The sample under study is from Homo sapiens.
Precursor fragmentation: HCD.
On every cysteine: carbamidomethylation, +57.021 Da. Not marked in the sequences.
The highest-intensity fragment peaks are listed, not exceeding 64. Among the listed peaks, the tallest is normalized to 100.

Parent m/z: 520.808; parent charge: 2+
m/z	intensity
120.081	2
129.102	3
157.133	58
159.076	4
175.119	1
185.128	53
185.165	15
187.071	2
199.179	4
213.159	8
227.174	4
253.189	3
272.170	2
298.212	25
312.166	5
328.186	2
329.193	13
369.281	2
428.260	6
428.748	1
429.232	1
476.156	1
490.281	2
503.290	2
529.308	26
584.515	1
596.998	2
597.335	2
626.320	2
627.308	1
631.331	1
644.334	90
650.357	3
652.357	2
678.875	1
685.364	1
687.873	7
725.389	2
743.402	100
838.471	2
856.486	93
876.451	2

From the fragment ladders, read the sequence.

With m/z 520.808 and charge 2+, the precursor has a neutral mass of 1039.601 Da.

y series read C-terminus first; origin at water plus a proton (19.018):
y1 175.119: +156.101 = R
y2 272.170: +97.051 = P
y3 329.193: +57.023 = G
y4 428.260: +99.067 = V
y5 529.308: +101.048 = T
y6 644.334: +115.026 = D
y7 743.402: +99.068 = V
y8 856.486: +113.084 = L/I
MH+ exceeds the last y ion by 184.12, corresponding to tentatively A + L/I, order unknown

b fragments, read from the N-terminus, starting with one proton (1.007):
b2 185.128: +184.121 = tentatively A + L/I, order unknown
b3 298.212: +113.084 = L/I

So far the sequence reads (184.121 Da)LVDTVGPR, with masses in place of the unread parts. Leu and Ile weigh the same, so both are written L.

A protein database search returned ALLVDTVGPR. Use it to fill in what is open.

184.121: AL, 184.121 by calculation
The peptide's calculated mass is 1039.603 Da.

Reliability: very high, 99%
Fragment matches:
157.133 → a2
175.119 → y1
185.128 → b2
185.165 → LV-CO internal
199.179 → LL-CO internal
213.159 → LV internal
227.174 → LL internal
272.170 → y2
298.212 → b3
312.166 → y3-NH3
328.186 → LVD internal
329.193 → y3
428.260 → y4
428.748 → y8++
429.232 → LVDT internal
529.308 → y5
626.320 → y6-H2O
627.308 → y6-NH3
644.334 → y6
725.389 → y7-H2O
743.402 → y7
838.471 → y8-H2O
856.486 → y8